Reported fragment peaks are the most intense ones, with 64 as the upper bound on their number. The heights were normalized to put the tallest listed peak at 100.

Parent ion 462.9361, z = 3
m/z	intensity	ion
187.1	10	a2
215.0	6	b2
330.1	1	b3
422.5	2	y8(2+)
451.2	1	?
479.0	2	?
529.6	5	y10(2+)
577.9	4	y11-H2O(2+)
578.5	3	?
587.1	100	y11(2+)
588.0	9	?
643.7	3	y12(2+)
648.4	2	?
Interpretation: TLDTLAAIVGKER
Confidence: 0.99
Molecular formula: C60H107N17O20
Calculated monoisotopic mass: 1385.7878 Da
Explained intensity: 89%

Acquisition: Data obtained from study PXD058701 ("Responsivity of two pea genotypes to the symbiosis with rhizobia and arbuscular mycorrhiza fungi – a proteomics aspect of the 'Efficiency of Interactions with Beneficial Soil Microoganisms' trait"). Derived from Lathyrus oleraceus. The study compares root proteome responses of a highly symbiotically responsive pea genotype (k-8274) and a low-responsive genotype (k-3358) grown in non-sterile soil. Plants were left uninoculated, given mineral nitrogen, inoculated with rhizobia, or co-inoculated with rhizobia and arbuscular mycorrhizal fungi, and roots were harvested after four weeks. This deposit holds only a subset of runs (control and rhizobia plus AMF). Sample conditions: strain: k-3358 (low responsive); material: root; treatment: non-inoculated control; time: 4 weeks growth; medium: non-sterile soil. Cleavage enzyme: trypsin. The measurements used LTQ Orbitrap as the mass spectrometer and CID for fragmentation. Fragment m/z values are accurate only to about 0.5.